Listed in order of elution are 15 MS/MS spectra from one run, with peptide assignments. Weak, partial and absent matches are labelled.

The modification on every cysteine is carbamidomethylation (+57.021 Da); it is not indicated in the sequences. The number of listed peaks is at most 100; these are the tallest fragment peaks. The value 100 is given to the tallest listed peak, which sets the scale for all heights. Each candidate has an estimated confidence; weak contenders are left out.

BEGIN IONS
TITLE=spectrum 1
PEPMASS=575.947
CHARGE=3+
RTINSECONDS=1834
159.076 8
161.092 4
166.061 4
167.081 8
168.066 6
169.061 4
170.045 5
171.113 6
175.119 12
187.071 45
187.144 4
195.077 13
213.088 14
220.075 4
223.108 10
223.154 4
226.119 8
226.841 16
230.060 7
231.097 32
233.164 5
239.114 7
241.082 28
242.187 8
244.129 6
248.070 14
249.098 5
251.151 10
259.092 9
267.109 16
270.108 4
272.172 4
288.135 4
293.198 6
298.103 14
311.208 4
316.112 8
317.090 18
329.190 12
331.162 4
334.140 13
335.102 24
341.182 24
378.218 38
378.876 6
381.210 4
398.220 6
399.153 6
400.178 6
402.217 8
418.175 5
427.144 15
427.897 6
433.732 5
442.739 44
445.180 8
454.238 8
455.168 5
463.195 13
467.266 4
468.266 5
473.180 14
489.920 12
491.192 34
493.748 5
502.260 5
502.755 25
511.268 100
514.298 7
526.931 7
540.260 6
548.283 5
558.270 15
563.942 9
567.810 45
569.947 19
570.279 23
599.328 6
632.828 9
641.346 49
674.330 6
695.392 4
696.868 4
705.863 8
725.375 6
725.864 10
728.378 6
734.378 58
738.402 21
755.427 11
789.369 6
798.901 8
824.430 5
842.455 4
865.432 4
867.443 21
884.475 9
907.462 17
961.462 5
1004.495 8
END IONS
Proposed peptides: {"EEGEFLHEGGGVRGPR": 0.99}
Elemental formula: C73H112N24O25
Bond coverage: 11 of 15
Taxon: Equus caballus
Fragment matches: y10(2+) at 511.268, y14(2+) at 734.378, y12(2+) at 641.346, int EG at 187.071, y11(2+) at 567.810, y9(2+) at 442.739, y8(2+) at 378.218, a2 at 231.097, b2-18 at 241.082, y10-17(2+) at 502.755, prec-17(3+) at 570.279, y8-17 at 738.402, y9-17 at 867.443, prec-18(3+) at 569.947, int HE at 267.109, b4-18 at 427.144, b3-18 at 298.103, int GEF at 334.140, y1 at 175.119, y14(3+) at 489.920, y3 at 329.190, y8 at 755.427, y14-17(2+) at 725.864, int LH at 251.151, b2 at 259.092, y9 at 884.475, y12-17(2+) at 632.828, int EG-28 at 159.076, y10-17 at 1004.495, b3 at 316.112, y15(2+) at 798.901, y13(2+) at 705.863, int HE-28 at 239.114, y14-18(2+) at 725.375, int FLH at 398.220, y9-18(2+) at 433.732, int HE-18 at 249.098, y4-17 at 468.266, y10-18(2+) at 502.260, int EG-18 at 169.061, y13-18(2+) at 696.868, y2 at 272.172, int LH-28 at 223.154

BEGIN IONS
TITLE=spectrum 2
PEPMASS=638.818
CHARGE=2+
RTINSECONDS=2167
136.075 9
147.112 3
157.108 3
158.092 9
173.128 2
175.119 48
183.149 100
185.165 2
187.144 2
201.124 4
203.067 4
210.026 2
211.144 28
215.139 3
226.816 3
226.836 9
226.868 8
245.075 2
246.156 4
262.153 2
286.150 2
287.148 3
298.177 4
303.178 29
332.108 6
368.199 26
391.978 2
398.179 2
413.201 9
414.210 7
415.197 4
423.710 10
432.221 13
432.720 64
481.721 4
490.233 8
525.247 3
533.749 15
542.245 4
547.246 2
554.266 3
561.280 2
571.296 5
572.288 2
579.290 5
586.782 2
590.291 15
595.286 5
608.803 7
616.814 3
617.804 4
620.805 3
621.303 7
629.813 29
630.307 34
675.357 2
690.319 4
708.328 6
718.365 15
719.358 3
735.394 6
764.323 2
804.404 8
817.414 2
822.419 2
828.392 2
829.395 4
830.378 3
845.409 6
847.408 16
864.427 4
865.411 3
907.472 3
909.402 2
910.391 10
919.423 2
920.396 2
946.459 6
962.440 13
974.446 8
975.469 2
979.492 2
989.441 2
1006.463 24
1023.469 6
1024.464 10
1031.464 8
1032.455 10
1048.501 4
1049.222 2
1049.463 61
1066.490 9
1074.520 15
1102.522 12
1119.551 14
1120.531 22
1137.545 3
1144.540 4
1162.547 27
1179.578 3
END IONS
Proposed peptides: {"PLSDEFREGAR": 0.99}
Elemental formula: C54H85N17O19
Bond coverage: 9 of 10
Taxon: Equus caballus
Fragment matches: a2 at 183.149, y7(2+) at 432.720, y9-17 at 1049.463, y1 at 175.119, prec-17(2+) at 630.307, y3 at 303.178, prec-18(2+) at 629.813, b2 at 211.144, y10-17 at 1162.547, y6(2+) at 368.199, y7-17 at 847.408, y10(2+) at 590.291, y9(2+) at 533.749, a10 at 1074.520, y6-17 at 718.365, y4 at 432.221, y8-17 at 962.440, b10 at 1102.522, y7-18(2+) at 423.710, b4 at 413.201, y1-17 at 158.092, y9 at 1066.490, b8 at 974.446, y8(2+) at 490.233, y4-18 at 414.210, b7 at 845.409, a8 at 946.459, int SDE at 332.108, y6 at 735.394, y5-17 at 571.296, y2 at 246.156, b3 at 298.177, y7 at 864.427, y4-17 at 415.197, int SD at 203.067, y8-17(2+) at 481.721, int LS at 201.124, b5 at 542.245, y10 at 1179.578, y1-18 at 157.108, int LS-28 at 173.128, int DE at 245.075, y3-17 at 286.150, b7-17 at 828.392

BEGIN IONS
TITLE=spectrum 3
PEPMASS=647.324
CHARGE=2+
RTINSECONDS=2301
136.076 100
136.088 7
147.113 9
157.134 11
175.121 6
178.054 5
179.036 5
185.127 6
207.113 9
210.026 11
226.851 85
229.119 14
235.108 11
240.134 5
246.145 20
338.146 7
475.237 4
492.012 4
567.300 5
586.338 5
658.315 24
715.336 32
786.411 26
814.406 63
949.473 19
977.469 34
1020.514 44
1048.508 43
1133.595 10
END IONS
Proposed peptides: {"LRSEGDGVYALN": 0.90}
Elemental formula: C55H88N16O20
Bond coverage: 5 of 11
Taxon: Equus caballus
Fragment matches: Imm-Y at 136.076, b8 at 814.406, a10 at 1020.514, b10 at 1048.508, b9 at 977.469, b7 at 715.336, a8 at 786.411, b6 at 658.315, y2 at 246.145, a9 at 949.473, y2-17 at 229.119, int AL-28 at 157.134, int YA at 235.108, int YA-28 at 207.113, int AL at 185.127

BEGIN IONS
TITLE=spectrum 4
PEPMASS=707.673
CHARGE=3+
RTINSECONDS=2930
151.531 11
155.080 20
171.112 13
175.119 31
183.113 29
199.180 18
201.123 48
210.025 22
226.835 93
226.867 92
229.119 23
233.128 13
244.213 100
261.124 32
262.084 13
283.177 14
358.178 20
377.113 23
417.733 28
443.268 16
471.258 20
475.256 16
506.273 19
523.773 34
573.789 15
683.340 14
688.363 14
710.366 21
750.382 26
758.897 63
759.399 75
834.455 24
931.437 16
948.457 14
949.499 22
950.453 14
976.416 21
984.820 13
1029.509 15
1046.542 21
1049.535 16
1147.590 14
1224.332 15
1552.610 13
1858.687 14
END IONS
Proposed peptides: {"EVTCDPPYIPN[+0.9840]GVYSPRR": 0.90}
Elemental formula: C93H141N25O30S
Bond coverage: 7 of 17
Taxon: Equus caballus
Fragment matches: y13(2+) isotope at 759.399, y13(2+) at 758.897, a2 at 201.123, y9(2+) at 523.773, y1 at 175.119, y7(2+) at 417.733, y13-17(2+) at 750.382, y7 at 834.455, int TCD at 377.113, b2 at 229.119, y8 at 949.499, y12(2+) at 710.366, y9 at 1046.542, int PPY at 358.178, int PPYI at 471.258, y9-17 at 1029.509, int PPYIPN[+0.9840] at 683.340

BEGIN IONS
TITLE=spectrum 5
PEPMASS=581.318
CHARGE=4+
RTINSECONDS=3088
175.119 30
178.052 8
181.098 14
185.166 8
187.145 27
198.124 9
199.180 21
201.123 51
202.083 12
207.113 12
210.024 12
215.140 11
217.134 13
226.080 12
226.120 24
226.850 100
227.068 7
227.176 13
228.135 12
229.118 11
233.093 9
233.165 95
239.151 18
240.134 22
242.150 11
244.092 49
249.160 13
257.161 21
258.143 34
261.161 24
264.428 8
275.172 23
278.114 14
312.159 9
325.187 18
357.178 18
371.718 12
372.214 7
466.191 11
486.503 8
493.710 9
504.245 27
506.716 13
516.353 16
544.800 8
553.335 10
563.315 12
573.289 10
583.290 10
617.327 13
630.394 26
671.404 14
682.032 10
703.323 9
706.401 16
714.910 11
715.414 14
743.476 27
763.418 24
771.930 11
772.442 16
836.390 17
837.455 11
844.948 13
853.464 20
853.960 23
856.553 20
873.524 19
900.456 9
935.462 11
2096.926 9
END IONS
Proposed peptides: {"FLQDIYNSNN[+0.9840]QKIINLKQK": 0.45, "FLQDIYNSN[+0.9840]NQKIINLKQK": 0.40, "FLQDIYNSNNQ[+0.9840]KIINLKQK": 0.10}
Taxon: Equus caballus
Fragment matches for the leading candidate: a2 at 233.165, y2-17 at 258.143, y6 at 743.476, b4 at 504.245, y5 at 630.394, b2 at 261.161, y13-17(2+) at 763.418, y14(2+) isotope at 853.960, y2 at 275.172, y2-18 at 257.161, y7 at 856.553, y14(2+) at 853.464, int LQD at 357.178, y12-17(2+) at 706.401, y4 at 516.353, y12(2+) isotope at 715.414, y11(2+) at 671.404, y14-17(2+) at 844.948, b5 at 617.327, y12(2+) at 714.910, y13(2+) at 771.930

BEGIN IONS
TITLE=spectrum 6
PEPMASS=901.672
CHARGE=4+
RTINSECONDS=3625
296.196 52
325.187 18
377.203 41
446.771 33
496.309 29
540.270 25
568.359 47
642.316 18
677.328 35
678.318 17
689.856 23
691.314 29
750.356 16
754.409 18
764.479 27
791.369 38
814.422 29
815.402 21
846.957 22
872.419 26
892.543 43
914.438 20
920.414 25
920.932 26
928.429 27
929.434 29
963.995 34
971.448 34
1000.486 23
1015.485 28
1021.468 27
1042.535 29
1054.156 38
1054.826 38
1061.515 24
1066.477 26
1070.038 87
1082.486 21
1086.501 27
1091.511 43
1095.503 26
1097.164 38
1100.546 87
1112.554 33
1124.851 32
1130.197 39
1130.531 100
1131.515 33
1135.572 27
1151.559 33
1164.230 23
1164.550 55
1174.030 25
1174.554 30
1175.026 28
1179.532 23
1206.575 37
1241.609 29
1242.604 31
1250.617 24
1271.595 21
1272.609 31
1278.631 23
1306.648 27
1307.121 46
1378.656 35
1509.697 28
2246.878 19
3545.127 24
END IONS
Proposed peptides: {"LTVETN[+0.9840]RWQQGTTFTCAVMHEALHNHYTEK": 0.55, "LTVETNRWQQ[+0.9840]GTTFTCAVMHEALHNHYTEK": 0.15, "LTVETNRWQ[+0.9840]QGTTFTCAVMHEALHNHYTEK": 0.10, "LTVETNRWQQGTTFTCAVMHEALHNHYTEK via the M+1 peak": 0.05}
Fragment matches for the leading candidate: y28(3+) at 1130.531, b3-18 at 296.196, y3 at 377.203, y6 at 791.369, y5 at 677.328, y11 at 1378.656, y9 at 1112.554, y10 isotope at 1242.604, y10 at 1241.609, y7 isotope at 929.434, y12 at 1509.697, y18-17(2+) at 1086.501, y7 at 928.429, y15(2+) at 920.414, y4 at 540.270, y20(2+) at 1174.030, b13-17(2+) at 750.356

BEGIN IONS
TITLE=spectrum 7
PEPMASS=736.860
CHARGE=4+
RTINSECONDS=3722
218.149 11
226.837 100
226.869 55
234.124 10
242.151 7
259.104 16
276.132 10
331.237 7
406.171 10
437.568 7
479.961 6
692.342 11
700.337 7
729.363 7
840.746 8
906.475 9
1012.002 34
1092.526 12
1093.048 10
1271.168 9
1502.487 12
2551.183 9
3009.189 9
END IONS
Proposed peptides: {"SGNFQLLCPDGTRKAVTEFESCNLAK via the M+2 peak": 0.60}
Fragment matches: y18(2+) at 1012.002, b3 at 259.104, y6 at 692.342, y2 at 218.149, b4 at 406.171, y3 at 331.237

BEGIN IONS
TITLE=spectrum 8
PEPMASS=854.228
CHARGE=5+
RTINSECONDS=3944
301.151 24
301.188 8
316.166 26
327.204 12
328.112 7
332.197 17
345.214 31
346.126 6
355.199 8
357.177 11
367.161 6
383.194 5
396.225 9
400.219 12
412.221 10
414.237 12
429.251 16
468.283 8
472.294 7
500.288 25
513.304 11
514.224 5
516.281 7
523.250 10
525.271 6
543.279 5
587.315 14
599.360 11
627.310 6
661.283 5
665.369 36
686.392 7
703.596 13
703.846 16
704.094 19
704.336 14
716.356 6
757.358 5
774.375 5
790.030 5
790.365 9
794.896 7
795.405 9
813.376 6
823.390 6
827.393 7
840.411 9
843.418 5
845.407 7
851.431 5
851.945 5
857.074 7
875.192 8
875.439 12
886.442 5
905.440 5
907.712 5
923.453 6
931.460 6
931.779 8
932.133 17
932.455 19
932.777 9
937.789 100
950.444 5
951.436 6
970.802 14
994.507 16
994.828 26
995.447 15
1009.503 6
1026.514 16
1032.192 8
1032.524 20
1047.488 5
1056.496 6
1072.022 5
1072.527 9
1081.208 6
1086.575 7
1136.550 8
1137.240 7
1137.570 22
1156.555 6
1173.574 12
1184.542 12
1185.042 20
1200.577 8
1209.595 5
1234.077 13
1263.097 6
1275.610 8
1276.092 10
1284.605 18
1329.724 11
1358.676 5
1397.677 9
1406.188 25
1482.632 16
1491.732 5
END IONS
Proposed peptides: {"VSVNLEESPAFLAVPGEKEQGSHCISGN[+0.9840]GRQTVSWAVTPK": 0.90}
Elemental formula: C185H292N52O62S
Bond coverage: 15 of 39
Taxon: Equus caballus
Fragment matches: y26(3+) at 937.789, y12(2+) at 665.369, y3 at 345.214, int PAF at 316.166, int PAFLA at 500.288, y26(2+) at 1406.188, int SVN at 301.151, y32(3+) isotope at 1137.570, y29(3+) isotope at 1032.524, int AFL at 332.197, b10 at 1026.514, int PAFL at 429.251, y27(3+) at 970.802, b4 at 400.219, b11 at 1173.574, y3-18 at 327.204, int SVNL at 414.237, b5 at 513.304, int PAFLAV at 599.360, y12 at 1329.724, int NLE at 357.177, int PGEK at 412.221, y20(2+) isotope at 1072.527, b8-18 at 840.411, y26-17(2+) at 1397.677, y22(2+) at 1200.577, y29(3+) at 1032.192, y32(3+) at 1137.240, int EES-18 at 328.112, y30(3+) at 1081.208, int EES at 346.126, b11-17 at 1156.555, y17(2+) at 931.460, b4-17 at 383.194, y24(3+) at 886.442, y23(3+) at 843.418, y20(2+) at 1072.022, y25(3+) at 905.440

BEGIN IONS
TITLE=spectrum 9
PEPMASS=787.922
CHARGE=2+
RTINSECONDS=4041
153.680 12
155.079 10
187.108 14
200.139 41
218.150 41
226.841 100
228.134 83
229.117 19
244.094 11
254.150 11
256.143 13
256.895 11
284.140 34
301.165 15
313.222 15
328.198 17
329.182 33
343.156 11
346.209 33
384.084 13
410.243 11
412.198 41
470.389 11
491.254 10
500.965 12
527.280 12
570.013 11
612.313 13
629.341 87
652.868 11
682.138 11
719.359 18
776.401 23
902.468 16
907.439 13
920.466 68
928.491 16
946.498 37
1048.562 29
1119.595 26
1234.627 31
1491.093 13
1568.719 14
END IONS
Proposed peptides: {"GGLLDAKGSFPWQAK": 0.99}
Elemental formula: C73H111N19O20
Bond coverage: 9 of 14
Taxon: Equus caballus
Fragment matches: y5 at 629.341, b3 at 228.134, y8 at 920.466, a3 at 200.139, y2 at 218.150, int PWQ at 412.198, b10 at 946.498, int PW at 284.140, y3 at 346.209, y3-17 at 329.182, y11 at 1234.627, y9 at 1048.562, y10 at 1119.595, y6 at 776.401, int LD at 229.117, b7(2+) at 328.198, y8-18 at 902.468, b10-18 at 928.491, y5-17 at 612.313, int PW-28 at 256.143, b6 at 527.280

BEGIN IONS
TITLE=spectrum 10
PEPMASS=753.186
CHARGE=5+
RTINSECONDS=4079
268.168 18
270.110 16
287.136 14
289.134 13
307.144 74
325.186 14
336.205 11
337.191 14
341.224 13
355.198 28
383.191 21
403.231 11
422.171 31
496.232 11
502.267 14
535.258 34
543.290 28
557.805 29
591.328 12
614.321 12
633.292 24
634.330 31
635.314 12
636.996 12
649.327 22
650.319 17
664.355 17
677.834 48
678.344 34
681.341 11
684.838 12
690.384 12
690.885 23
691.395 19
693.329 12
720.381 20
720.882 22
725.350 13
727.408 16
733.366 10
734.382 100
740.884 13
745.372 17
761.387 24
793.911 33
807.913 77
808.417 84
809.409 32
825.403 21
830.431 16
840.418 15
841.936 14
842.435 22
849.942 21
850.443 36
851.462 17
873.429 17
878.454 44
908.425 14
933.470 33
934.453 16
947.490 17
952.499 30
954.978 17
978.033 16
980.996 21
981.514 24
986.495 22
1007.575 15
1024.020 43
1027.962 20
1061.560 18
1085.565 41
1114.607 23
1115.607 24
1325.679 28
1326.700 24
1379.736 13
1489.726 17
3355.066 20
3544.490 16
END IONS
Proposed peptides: {"HVVCHKPQVPN[+0.9840]GIFVSGFGPLYTYKDAIVLDCK via the M+2 peak": 0.90}
Elemental formula: C173H263N43O47S2
Bond coverage: 20 of 32
Taxon: Equus caballus
Fragment matches: b13(2+) at 734.382, b14(2+) isotope at 808.417, b14(2+) at 807.913, y2 at 307.144, b12(2+) at 677.834, y15(2+) at 878.454, y18(2+) at 1024.020, b9 at 1085.565, y14(2+) isotope at 850.443, y4 at 535.258, y8 at 933.470, y3 at 422.171, y5 at 634.330, y11 at 1325.679, b9(2+) at 543.290, b5 at 633.292, b6 at 761.387, b11(2+) at 649.327, b8 at 986.495, int PN[+0.9840]GI at 383.191, y14(2+) at 849.942, int GPL at 268.168, y9 at 1061.560, int PN[+0.9840]G at 270.110, b7-18 at 840.418, int PQV at 325.186, y2-18 at 289.134, b3 at 336.205, b4 at 496.232

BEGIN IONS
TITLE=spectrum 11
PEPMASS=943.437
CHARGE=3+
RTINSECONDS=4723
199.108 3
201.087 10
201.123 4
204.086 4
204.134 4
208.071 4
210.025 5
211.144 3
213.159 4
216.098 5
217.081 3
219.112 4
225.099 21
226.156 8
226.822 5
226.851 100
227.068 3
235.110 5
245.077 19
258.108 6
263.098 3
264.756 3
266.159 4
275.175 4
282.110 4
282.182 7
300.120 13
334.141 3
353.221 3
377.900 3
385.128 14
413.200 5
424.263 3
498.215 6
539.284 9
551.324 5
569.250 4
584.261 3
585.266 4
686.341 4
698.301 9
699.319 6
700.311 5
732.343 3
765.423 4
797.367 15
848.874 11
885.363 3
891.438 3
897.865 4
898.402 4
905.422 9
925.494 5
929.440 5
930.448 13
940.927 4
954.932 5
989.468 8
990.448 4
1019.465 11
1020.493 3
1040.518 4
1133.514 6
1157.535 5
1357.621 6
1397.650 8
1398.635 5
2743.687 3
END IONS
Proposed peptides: {"SHCIAEVKEDDLPSDLPALAADFAED": 0.90}
Elemental formula: C121H186N30O46S
Bond coverage: 11 of 25
Taxon: Equus caballus
Fragment matches: b2 at 225.099, y2-18 at 245.077, b7 at 797.367, b3 at 385.128, int PSD at 300.120, b15(2+) at 848.874, y10 at 1019.465, b16(2+) at 905.422, b6 at 698.301, int PALAAD at 539.284, b18(2+) at 989.468, b12 at 1397.650, int LPA at 282.182, b4 at 498.215, b12(2+) at 699.319, int AAD at 258.108, int DLPS at 413.200, y22-17(2+) at 1157.535, b5 at 569.250, int PSD-18 at 282.110, b10(2+) at 585.266, int PALA at 353.221, int ADF at 334.141

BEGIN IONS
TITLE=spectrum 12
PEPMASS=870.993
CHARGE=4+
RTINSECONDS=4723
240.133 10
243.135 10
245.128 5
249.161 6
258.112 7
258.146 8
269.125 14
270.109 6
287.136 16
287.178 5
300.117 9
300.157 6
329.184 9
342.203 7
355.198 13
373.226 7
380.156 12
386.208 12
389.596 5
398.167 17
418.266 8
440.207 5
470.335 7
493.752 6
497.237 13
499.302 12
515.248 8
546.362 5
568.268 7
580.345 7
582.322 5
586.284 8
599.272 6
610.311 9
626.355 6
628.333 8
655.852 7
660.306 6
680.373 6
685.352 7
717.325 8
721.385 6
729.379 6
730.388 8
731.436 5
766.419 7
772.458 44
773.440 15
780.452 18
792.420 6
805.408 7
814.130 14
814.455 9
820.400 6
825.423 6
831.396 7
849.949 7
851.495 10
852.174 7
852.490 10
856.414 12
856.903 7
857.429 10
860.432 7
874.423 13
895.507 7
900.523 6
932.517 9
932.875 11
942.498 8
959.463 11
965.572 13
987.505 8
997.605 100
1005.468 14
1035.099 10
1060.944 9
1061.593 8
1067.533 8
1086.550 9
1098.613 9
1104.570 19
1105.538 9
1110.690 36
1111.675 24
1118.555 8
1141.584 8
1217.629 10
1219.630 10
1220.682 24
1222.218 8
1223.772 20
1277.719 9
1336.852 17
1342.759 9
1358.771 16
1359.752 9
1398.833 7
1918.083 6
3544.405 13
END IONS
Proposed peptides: {"VAEGTQVIELPFKGDDITMVLILPKPEKSLAK via the M+1 peak": 0.90}
Elemental formula: C159H267N37O47S
Bond coverage: 11 of 31
Taxon: Equus caballus
Fragment matches: y9 at 997.605, y7 at 772.458, y10 at 1110.690, y11 at 1223.772, y12 at 1336.852, int GTQ at 287.136, int GTQ-18 at 269.125, y22(3+) at 814.130, y26(3+) at 965.572, int KPE at 355.198, y9(2+) at 499.302, y29(3+) at 1060.944, int TQV at 329.184, b6 at 586.284, y4 at 418.266, int PKPEK at 580.345, b7 at 685.352, int VIE at 342.203, b6-18 at 568.268, int PFK at 373.226, b3 at 300.157, int PEKSLA at 626.355, y5 at 546.362

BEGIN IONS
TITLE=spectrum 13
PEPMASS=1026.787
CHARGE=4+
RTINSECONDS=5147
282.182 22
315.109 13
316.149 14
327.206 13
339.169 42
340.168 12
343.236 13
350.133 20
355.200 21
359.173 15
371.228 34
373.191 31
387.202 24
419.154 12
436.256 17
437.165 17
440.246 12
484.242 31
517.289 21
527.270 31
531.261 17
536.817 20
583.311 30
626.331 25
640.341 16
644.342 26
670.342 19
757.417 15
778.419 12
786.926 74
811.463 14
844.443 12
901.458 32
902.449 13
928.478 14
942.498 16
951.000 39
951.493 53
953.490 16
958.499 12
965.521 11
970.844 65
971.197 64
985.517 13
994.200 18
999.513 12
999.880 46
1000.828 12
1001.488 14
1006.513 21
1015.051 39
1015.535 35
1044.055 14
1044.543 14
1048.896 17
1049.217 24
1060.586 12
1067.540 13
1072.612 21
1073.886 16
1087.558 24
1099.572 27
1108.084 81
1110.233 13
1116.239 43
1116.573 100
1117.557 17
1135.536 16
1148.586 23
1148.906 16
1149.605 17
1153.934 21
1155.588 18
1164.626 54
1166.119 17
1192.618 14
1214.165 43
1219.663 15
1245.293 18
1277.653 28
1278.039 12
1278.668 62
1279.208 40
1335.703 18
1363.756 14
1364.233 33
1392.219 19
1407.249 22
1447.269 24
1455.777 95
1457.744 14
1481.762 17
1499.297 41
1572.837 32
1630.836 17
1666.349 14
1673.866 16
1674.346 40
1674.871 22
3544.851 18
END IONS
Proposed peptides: {"ATVVCLISDFSPSGLEVIWKVNDAVTNDRVQTTRPSK via the M+1 peak": 0.99}
Elemental formula: C179H292N50O58S
Bond coverage: 19 of 36
Fragment matches: y30(3+) isotope at 1116.573, y26(2+) at 1455.777, y19(2+) at 1108.084, y14(2+) at 786.926, y26(3+) at 970.844, y22(2+) at 1278.668, y20(2+) at 1164.626, y17(2+) isotope at 951.493, y27(3+) at 999.880, y30(3+) at 1116.239, y21(2+) at 1214.165, y27(2+) at 1499.297, y17(2+) at 951.000, y18(2+) at 1015.051, b4 at 371.228, y14 at 1572.837, y16(2+) at 901.458, int PSGLE at 484.242, int VCL at 373.191, int PSGLEV at 583.311, y19-17(2+) at 1099.572, b6 at 644.342, b6-18 at 626.331, y26-17(2+) at 1447.269, y25(2+) at 1407.249, int PSGL at 355.200, y31(3+) at 1153.934, y9 at 1072.612, y18-17(2+) at 1006.513, int SDF at 350.133, y9(2+) at 536.817, b5 at 531.261, y28(3+) at 1048.896, int SDFS at 437.165, y17-17(2+) at 942.498, y30(2+) at 1673.866, int VVC at 359.173, b7 at 757.417, int ISD at 316.149, y24(2+) at 1363.756, a4 at 343.236, y15(2+) at 844.443, y14-17(2+) at 778.419

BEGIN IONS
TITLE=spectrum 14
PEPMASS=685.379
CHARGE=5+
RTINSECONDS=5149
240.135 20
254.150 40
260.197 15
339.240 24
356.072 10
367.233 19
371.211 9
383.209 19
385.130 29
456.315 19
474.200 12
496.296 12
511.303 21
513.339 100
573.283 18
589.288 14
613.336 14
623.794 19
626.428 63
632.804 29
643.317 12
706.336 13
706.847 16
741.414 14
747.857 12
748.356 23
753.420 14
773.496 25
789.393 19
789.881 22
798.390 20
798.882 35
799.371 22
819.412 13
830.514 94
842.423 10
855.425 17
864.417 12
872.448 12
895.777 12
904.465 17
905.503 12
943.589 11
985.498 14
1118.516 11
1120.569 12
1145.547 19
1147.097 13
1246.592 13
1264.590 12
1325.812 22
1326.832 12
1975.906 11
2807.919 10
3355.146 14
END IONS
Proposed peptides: {"KALYHQYTDGSFTTILEKPVWLGFLGPVIK via the M+1 peak": 0.99}
Elemental formula: C165H249N37O42
Bond coverage: 15 of 29
Taxon: Equus caballus
Fragment matches: y5 at 513.339, y8 at 830.514, y6 at 626.428, int GPV at 254.150, b14-17(2+) at 798.882, b11(2+) at 632.804, y7 at 773.496, b13-17(2+) at 748.356, y12 at 1325.812, int KPVW at 511.303, b14-18(2+) at 798.390, b11-18(2+) at 623.794, int LGPV at 367.233, int PVW at 383.209, y4 at 456.315, b15-17(2+) at 855.425, b7 at 904.465, y2 at 260.197, b10(2+) at 589.288, b6 at 741.414, b5 at 613.336, b12(2+) at 706.336, b11-18 at 1246.592, b20(2+) at 1147.097, b13-18(2+) at 747.857, b11 at 1264.590, y9 at 943.589, b6(2+) at 371.211

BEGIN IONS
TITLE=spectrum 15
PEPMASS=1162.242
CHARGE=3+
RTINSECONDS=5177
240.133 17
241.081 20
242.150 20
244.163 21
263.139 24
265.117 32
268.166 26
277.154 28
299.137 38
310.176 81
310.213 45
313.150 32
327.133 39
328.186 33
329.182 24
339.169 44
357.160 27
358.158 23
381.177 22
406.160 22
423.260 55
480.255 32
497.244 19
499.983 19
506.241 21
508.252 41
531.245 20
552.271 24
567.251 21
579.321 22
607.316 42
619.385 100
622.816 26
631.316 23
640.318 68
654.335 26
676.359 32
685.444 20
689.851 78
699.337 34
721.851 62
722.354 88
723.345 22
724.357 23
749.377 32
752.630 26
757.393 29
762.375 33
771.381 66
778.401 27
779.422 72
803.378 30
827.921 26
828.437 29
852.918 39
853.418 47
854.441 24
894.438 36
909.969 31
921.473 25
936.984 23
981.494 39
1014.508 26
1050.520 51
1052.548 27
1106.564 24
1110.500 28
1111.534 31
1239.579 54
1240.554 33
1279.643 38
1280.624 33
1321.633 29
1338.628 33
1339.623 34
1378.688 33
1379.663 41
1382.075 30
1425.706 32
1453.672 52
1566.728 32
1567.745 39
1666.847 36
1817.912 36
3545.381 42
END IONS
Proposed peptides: {"IADAHVDKAESAAVYYLVLDVEESDCPVLYK via the M+2 peak": 0.99}
Elemental formula: C156H240N36O52S
Bond coverage: 20 of 30
Taxon: Equus caballus
Fragment matches: y5 at 619.385, b7 at 722.354, y2 at 310.176, b14(2+) at 689.851, y6 at 779.422, b13(2+) at 640.318, b15(2+) at 771.381, y3 at 423.260, y10 at 1239.579, y12 at 1453.672, b10 at 1050.520, b16(2+) isotope at 853.418, int PVL at 310.213, b6 at 607.316, b5 at 508.252, y13 isotope at 1567.745, int YY at 327.133, b16(2+) at 852.918, b13 at 1279.643, int YY-28 at 299.137, y7 at 894.438, b17 at 1817.912, y11 isotope at 1339.623, y6-17 at 762.375, b14 at 1378.688, int VLD at 328.186, y11 at 1338.628, y13 at 1566.728, a5 at 480.255, y9 at 1110.500, int YL at 277.154, int CPV at 357.160, b9 at 921.473, int VY at 263.139, int KAE at 329.182, int VEE at 358.158, b13-18(2+) at 631.316, a6 at 579.321, int AAV at 242.150

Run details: The biological source of the sample is Equus caballus. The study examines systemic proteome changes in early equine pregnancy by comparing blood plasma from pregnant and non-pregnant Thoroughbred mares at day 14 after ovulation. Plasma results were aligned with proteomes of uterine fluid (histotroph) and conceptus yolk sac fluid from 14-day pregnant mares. Sample details: health: non-pregnant; time: day 14 post-ovulation. The digestion used trypsin. Which fragmentation method? HCD.